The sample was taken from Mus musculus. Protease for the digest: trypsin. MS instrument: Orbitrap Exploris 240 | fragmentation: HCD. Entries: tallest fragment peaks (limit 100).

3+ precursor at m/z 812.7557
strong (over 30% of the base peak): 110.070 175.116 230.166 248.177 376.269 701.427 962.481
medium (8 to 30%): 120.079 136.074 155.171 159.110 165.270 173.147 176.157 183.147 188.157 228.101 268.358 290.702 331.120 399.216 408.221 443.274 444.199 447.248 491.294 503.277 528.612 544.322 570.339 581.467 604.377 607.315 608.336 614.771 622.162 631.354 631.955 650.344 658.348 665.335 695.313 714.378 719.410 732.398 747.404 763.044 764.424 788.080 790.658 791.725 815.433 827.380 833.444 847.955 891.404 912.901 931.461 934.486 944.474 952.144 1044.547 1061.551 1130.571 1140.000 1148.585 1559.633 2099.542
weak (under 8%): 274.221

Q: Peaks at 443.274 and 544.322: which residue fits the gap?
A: The gap is 101.048, which matches threonine (T), residue mass 101.048.

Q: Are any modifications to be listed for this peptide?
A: Yep: a TMT 6/10/11-plex tag on the N-terminus and a TMT 6/10/11-plex tag on K19.

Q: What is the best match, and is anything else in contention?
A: (+229.16)-NVTSTTEVSVQSGSEPLDK(+229.16) [confident, 99%]

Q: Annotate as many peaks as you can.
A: 376.269 [y1] | 491.294 [y2] | 604.377 [y3] | 701.427 [y4] | 665.335 [y17^3+] | 443.274 [b2] | 544.322 [b3] | 631.354 [b4] | 732.398 [b5] | 833.444 [b6] | 962.481 [b7] | 1061.551 [b8] | 1148.585 [b9] | 815.433 [b6-H2O] | 944.474 [b7-H2O] | 1130.571 [b9-H2O] | 934.486 [a7] | 230.166 [cleaved tag]